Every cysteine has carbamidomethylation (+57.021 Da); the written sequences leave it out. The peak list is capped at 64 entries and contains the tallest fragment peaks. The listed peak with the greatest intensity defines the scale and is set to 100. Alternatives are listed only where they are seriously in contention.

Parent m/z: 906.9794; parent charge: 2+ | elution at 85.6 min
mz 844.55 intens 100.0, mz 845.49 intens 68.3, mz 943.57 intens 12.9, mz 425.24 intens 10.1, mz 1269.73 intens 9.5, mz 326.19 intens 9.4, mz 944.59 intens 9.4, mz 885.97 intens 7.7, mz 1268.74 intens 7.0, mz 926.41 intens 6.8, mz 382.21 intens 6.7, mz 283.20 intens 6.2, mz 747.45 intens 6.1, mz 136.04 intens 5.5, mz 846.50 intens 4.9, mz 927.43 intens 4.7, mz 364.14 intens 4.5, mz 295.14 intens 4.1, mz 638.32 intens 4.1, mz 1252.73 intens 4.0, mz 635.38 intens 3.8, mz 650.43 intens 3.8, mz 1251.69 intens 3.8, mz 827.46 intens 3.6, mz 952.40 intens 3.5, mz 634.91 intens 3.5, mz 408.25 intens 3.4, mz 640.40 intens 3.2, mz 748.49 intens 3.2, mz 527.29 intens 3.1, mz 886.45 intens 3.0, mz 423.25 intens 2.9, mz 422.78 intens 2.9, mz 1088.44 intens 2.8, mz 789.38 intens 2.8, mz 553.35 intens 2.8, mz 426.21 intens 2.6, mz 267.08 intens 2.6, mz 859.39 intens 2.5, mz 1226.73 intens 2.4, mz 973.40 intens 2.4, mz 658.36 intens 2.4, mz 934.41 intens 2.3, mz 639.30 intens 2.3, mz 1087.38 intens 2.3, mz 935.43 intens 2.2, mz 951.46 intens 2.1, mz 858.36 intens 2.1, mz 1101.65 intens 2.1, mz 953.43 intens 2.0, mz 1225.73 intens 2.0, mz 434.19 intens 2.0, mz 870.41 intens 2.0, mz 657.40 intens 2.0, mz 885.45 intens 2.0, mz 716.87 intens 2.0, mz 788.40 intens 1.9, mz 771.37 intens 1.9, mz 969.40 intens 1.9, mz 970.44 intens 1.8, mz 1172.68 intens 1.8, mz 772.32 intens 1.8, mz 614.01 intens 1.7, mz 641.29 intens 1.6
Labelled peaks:
m/z 136.04: Imm-Y
m/z 267.08: a2
m/z 295.14: b2
m/z 364.14: b3-H2O
m/z 382.21: b3
m/z 422.78: y8^2
m/z 527.29: b4-H2O
m/z 553.35: y5
m/z 634.91: y12^2
m/z 650.43: y6
m/z 747.45: y7
m/z 748.49: y7 M+1
m/z 827.46: y8-NH3
m/z 844.55: y8
m/z 845.49: y8 M+1
m/z 870.41: b7
m/z 943.57: y9
m/z 944.59: y9 M+1
m/z 951.46: b8-H2O
m/z 952.40: b8-NH3
m/z 953.43: b8-NH3 M+1
m/z 969.40: b8
m/z 1251.69: y12-NH3
m/z 1268.74: y12
Candidates: {"MYSYPAR(+0.98)VPPPPPIAR": 0.90}
Modifications: citrullination on R7
Chemical formula: C85H129N21O21S
Precursor mass error: +2.7 ppm
Intensity explained: 66%
Backbone bonds with an ion: 8 of 15
From protein: Heterogeneous nuclear ribonucleoproteins C1/C2 (HNRNPC, P07910)
Protein's organism: Homo sapiens
Neutral mass: 1811.944 Da

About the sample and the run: Taxon: Homo sapiens. Proteins were proteolysed with trypsin. Measured on Orbitrap Fusion Lumos (HCD). Expect fragment mass errors of up to 0.5 m/z.